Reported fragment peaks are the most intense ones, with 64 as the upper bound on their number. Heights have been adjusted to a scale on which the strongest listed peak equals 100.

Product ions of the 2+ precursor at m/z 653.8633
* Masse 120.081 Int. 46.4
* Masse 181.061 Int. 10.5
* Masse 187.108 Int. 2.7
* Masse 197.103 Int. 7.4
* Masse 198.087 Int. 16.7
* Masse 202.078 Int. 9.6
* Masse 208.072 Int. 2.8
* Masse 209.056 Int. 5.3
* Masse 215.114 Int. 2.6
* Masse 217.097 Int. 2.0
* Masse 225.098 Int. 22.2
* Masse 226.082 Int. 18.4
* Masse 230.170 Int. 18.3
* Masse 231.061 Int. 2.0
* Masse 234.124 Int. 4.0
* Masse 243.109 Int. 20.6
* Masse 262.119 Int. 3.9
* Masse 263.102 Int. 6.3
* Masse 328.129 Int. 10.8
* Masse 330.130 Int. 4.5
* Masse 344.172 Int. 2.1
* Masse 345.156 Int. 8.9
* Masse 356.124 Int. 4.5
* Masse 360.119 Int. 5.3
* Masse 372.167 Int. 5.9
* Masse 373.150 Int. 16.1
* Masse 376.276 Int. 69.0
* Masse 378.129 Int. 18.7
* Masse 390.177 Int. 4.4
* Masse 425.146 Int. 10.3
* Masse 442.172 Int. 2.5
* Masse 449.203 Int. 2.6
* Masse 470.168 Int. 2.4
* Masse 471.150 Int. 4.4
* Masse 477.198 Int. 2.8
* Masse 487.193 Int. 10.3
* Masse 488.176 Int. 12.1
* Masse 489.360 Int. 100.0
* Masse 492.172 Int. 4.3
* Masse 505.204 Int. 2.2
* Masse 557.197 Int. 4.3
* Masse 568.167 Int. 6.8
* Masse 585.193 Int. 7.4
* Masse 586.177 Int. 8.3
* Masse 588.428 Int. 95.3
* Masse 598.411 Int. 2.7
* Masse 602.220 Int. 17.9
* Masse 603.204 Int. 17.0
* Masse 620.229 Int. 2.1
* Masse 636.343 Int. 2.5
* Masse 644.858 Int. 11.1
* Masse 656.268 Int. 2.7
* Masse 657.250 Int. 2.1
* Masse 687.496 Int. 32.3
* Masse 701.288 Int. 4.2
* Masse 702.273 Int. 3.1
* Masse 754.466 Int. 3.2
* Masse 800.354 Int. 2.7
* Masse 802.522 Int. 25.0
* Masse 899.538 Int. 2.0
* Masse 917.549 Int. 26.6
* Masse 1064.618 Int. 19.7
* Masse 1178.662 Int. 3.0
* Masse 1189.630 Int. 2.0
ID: QNFDDVVLK[+229.1629]
Confidence: 99%
PTMs: a TMT 6/10/11-plex tag on K9; Molecular formula: C56[13C]4H96N13[15N]O18; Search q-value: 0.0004; Measured neutral mass: 1305.712 Da; Order not fixed by the main ion series: none
Explained peaks:
- 489.360: y2
- 588.428: y3
- 376.276: y1
- 120.081: imm(F)
- 687.496: y4
- 917.549: y6
- 802.522: y5
- 225.098: b2-H2O
- 243.109: b2
- 1064.618: y7
- 378.129: internal FDD
- 226.082: b2-NH3
- 230.170: whole tag
- 602.220: b5-H2O
- 603.204: b5-NH3
- 373.150: b3-NH3
- 488.176: b4-NH3
- 644.858: prec-H2O(2+)
- 487.193: b4-H2O
- 263.102: internal FD
- 372.167: b3-H2O
- 330.130: internal DDV
- 390.177: b3
- 492.172: internal NFDD
- 701.288: b6-H2O
- 234.124: internal NF-CO
- 262.119: internal NF
- 702.273: b6-NH3
- 1178.662: y8
- 477.198: internal FDDV
- 800.354: b7-H2O
- 215.114: a2
- 505.204: b4
- 620.229: b5
- 899.538: y6-H2O
- 231.061: internal DD

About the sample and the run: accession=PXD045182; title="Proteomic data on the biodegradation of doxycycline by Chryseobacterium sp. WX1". Species of origin: Chryseobacterium sp. P567. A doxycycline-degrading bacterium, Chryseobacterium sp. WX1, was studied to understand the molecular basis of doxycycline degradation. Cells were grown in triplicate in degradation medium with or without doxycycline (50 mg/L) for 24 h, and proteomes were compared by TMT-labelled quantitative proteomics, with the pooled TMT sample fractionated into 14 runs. Recorded for this sample: strain: WX1; material: cells; time: 24 h; medium: doxycycline degradation medium. Protease for the digest: trypsin. Mass spectrometer Orbitrap Exploris 480, fragmentation HCD.